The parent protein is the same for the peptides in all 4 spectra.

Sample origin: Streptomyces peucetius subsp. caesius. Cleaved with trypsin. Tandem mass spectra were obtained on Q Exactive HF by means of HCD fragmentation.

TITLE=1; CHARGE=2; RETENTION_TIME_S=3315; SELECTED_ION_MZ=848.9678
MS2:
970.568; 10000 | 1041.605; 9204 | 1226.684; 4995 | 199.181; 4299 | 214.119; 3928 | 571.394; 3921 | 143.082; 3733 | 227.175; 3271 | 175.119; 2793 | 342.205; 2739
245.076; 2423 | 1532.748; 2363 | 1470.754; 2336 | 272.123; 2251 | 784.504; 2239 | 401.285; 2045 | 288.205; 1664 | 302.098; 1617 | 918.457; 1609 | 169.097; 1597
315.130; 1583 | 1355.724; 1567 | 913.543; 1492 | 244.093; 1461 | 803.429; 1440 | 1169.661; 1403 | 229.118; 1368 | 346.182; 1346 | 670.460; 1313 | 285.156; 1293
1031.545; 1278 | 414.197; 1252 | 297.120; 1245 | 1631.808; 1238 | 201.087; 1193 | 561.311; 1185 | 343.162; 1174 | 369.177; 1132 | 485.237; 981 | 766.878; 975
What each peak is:
175.119 y1 +R
288.205 y2 +L
401.285 y3 +L
571.394 y5 +GL
670.460 y6 +V
784.504 y7 +N
913.543 y8 +E
970.568 y9 +G
1041.605 y10 +A
1169.661 y11 +Q
1226.684 y12 +G
1355.724 y13 +E
1470.754 y14 +D
227.175 b2 +LL
342.205 b3 +D
199.181 a2
214.119 internal NV
229.118 internal LD
244.093 internal EN
245.076 internal DE
297.120 internal EGQ-H2O
302.098 internal DEG
315.130 internal EGQ
343.162 internal ENV
Assignment: LLDEGQAGENVGLLLR
Estimated probability: 99%

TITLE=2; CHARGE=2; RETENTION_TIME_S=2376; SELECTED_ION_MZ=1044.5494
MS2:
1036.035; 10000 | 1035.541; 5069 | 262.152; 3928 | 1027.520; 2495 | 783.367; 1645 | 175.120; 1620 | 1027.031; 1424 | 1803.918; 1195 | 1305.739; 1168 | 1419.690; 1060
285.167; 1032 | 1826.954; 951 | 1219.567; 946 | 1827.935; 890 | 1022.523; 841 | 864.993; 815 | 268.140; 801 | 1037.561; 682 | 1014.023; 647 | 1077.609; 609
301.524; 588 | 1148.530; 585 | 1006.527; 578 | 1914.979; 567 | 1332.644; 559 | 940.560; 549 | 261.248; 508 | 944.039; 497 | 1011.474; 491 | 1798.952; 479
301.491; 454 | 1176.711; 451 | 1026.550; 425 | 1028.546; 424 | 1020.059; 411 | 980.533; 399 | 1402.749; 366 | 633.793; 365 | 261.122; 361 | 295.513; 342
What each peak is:
175.120 y1 +R
262.152 y2 +S
783.367 y6
1011.474 y8 +VE
1148.530 y9 +H
1219.567 y10 +A
1332.644 y11 +I
1419.690 y12 +S
1803.918 y16
980.533 y17 2+ +R
285.167 b2 +QR
940.560 b9
1077.609 b10 +H
1305.739 b12 +VE
1826.954 b16
268.140 b2-NH3
1798.952 a16
1035.541 precursor-H2O 2+
1036.035 precursor-NH3 2+
Assignment: QRGITISIAHVEYQTESR
Estimated probability: 99%

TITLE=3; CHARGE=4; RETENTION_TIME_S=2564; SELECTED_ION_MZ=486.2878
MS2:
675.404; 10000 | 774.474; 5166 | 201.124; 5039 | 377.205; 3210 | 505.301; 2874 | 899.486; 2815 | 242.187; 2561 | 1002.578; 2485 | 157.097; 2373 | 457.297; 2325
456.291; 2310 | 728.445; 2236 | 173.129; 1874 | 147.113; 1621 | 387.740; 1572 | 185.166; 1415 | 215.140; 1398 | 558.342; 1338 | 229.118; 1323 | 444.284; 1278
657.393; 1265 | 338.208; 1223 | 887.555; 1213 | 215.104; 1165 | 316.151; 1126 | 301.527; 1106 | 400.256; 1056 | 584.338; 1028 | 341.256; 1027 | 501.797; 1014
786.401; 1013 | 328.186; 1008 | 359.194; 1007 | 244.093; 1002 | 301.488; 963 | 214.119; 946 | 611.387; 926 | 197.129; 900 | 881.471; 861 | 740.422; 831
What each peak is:
147.113 y1 +K
377.205 y3 +TE
505.301 y4 +K
675.404 y6 +GI
338.208 y6 2+
774.474 y7 +V
387.740 y7 2+
887.555 y8 +I
444.284 y8 2+
1002.578 y9 +D
501.797 y9 2+
157.097 b2 +GV
611.387 b6
740.422 b7 +E
359.194 y3-H2O
657.393 y6-H2O
242.187 a3
173.129 internal TV-CO
201.124 internal TV
214.119 internal VN
215.104 internal VD
229.118 internal DI
244.093 internal NE
316.151 internal TVD
328.186 internal VDI
341.256 internal VLK
400.256 internal GIKT
Assignment: GVLKVNETVDIVGIKTEK
Estimated probability: 99%

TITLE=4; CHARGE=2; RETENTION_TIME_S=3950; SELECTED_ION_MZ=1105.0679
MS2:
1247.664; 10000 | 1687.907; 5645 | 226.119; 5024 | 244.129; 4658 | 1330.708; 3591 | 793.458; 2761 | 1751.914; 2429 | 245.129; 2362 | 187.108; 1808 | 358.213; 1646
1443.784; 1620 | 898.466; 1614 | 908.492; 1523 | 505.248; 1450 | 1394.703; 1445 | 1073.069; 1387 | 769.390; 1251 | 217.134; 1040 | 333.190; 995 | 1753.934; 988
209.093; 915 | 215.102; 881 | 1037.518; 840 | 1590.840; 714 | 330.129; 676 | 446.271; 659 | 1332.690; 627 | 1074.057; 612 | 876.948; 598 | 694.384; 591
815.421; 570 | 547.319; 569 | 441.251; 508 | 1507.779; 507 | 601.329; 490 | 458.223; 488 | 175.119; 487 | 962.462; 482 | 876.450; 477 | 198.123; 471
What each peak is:
175.119 y1 +R
333.190 y3 +TG
446.271 y4 +I
547.319 y5 +T
694.384 y6 +F
793.458 y7 +V
908.492 y8 +D
1037.518 y9 +E
1247.664 y11 +PI
1394.703 y12 +M(ox)
1507.779 y13 +L
1751.914 y15 +PF
876.450 y15 2+
215.102 b2 +DV
330.129 b3 +D
458.223 b4 +K
815.421 b7 +PFL
962.462 b8 +M(ox)
1443.784 y13-CH4SO
1590.840 y14-CH4SO
1687.907 y15-CH4SO
898.466 b8-CH4SO
187.108 a2
1073.069 precursor-CH4SO 2+
217.134 internal PF-CO
244.129 internal DK
245.129 internal PF
358.213 internal PFL
505.248 internal PFLM(ox)
876.948 y15 2+ M+1
Assignment: DVDKPFLM(ox)PIEDVFTITGR
Estimated probability: 99%

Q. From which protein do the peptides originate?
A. Elongation factor Tu (tuf, A0ABY6ICY7).

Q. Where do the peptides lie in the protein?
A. QRGITISIAHVEYQTESR (60-77), DVDKPFLMPIEDVFTITGR (208-226), GVLKVNETVDIVGIKTEK (237-254), LLDEGQAGENVGLLLR (268-283).

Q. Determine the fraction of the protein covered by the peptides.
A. 71 of 397 residues, which is 18%.